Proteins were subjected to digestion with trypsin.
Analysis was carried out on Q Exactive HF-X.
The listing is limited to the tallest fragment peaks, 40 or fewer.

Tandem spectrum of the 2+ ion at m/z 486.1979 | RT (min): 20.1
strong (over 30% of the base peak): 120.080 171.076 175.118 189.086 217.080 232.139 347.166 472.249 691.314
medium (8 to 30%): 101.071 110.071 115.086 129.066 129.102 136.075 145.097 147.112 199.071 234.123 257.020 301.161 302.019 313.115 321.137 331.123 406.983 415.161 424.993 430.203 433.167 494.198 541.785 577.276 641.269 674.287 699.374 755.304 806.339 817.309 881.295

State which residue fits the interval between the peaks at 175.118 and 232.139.
Here the gap is 57.021, a match for glycine (G) with its residue mass of 57.021.

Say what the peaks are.
175.118	y1
232.139	y2
347.166	y3
494.198	y4
641.269	y5
321.137	y5 2+
755.304	y6
217.080	b2
331.123	b3
430.203	y4-CH4SO
691.314	y6-CH4SO
806.339	y7-CH4SO
199.071	b2-H2O
313.115	b3-H2O
189.086	a2
120.080	Imm-F

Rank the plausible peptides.
TDNFM(ox)N(deam)GR - 0.99